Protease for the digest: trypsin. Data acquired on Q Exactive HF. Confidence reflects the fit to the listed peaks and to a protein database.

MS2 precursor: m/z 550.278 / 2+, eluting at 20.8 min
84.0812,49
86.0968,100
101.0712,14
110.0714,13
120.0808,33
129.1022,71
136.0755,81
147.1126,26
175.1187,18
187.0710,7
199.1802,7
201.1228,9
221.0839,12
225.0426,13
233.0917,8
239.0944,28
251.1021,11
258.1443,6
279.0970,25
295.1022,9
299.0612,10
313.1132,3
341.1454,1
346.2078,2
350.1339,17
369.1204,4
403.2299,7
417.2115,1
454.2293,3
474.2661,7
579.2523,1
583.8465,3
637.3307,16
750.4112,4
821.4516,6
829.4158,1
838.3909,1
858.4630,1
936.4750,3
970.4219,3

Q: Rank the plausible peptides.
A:
- YDAIYAGAQK (0.99)

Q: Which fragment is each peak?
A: 86.0968: imm L/I, 136.0755: imm Y, 129.1022: y1-H2O, 84.0812: imm K-NH3, 147.1126: y1, 279.0970: b2, 350.1339: b3, 637.3307: y6, 101.0712: imm Q, 251.1021: a2, 187.0710: DA internal, 474.2661: y5, 403.2299: y4, 258.1443: y2-NH3, 821.4516: y8, 750.4112: y7, 936.4750: y9, 346.2078: y3

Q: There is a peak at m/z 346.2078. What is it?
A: m/z 346.2078 is due to y3, that is, the last 3 residues (AQK), charge 1+.

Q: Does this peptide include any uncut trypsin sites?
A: No missed sites.

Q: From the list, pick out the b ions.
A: b2 and b3.

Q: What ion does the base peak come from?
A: It is imm L/I at m/z 86.0968: the immonium ion of leucine or isoleucine.